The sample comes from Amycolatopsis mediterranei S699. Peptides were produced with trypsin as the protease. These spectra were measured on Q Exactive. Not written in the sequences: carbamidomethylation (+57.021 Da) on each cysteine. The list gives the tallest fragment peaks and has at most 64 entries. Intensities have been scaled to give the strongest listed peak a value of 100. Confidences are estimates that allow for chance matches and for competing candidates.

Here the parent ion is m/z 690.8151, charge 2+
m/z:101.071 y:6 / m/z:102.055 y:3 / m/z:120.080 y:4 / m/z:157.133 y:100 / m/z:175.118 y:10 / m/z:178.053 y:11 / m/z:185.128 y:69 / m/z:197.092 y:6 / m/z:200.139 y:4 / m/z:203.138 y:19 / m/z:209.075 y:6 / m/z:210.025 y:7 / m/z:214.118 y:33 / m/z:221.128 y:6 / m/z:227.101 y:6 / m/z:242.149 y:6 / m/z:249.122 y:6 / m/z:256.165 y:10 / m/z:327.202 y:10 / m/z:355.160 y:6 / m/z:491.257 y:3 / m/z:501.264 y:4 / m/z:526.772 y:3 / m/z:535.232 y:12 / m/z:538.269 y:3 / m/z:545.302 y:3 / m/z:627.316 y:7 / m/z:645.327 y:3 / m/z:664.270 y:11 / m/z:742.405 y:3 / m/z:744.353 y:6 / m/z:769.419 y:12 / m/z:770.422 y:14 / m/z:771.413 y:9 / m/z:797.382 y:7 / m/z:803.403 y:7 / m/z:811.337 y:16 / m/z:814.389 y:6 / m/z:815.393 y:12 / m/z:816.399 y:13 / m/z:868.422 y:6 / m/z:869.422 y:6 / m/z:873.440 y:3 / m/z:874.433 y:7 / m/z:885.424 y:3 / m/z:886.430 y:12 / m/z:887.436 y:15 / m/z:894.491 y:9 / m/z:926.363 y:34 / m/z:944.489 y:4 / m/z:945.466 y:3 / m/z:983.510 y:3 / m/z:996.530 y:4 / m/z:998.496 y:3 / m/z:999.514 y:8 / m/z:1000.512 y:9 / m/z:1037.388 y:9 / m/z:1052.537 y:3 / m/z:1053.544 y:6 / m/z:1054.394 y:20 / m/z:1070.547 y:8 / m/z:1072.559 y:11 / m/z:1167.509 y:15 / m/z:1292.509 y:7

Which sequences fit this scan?
VNLQDFEACER [99%]

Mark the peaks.
926.363 is y7; 214.118 is b2; 811.337 is y6; 1167.509 is y9; 535.232 is y4; 664.270 is y5; 327.202 is b3; 175.118 is y1; 1037.388 is y8-NH3; 101.071 is Q immonium; 197.092 is b2-NH3; 120.080 is F immonium; 102.055 is E immonium

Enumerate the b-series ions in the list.
b2 and b3.

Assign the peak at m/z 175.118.
The m/z 175.118 peak is y1, meaning the last residue (R), charge 1+.

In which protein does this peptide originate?
Rieske 2Fe-2S family protein (RAM_38825, A0A9R0P4S6), residues 327 to 337.